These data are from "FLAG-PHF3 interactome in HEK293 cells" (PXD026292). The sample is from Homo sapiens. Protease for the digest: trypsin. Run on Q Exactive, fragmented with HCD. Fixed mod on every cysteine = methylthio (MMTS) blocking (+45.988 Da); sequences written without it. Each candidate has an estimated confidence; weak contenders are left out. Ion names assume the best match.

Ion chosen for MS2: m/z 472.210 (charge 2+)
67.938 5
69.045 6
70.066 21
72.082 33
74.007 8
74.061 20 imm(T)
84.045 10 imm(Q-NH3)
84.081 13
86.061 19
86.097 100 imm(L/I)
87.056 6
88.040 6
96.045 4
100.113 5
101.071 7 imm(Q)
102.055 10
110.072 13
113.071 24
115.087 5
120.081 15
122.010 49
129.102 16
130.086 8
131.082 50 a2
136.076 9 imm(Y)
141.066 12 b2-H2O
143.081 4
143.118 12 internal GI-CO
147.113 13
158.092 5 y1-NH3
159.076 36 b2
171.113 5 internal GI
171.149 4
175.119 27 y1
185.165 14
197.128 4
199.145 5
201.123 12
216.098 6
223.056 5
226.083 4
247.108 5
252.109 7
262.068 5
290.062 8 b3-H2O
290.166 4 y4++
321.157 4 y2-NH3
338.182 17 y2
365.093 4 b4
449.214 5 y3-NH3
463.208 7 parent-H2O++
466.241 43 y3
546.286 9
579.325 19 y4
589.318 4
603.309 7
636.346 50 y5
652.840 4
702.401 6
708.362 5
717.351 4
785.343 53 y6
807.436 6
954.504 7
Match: GTCGIQYR
Confidence: confident
Calculated mass: 942.4052 Da; Bonds covered: 6 of 7; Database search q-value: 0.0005; Protein match: DNA-directed RNA polymerase II subunit RPB2 (POLR2B, P30876); Location: 943-950; Organism: Homo sapiens; Measured neutral mass: 942.405 Da; Stretches of unproven order: G1-T2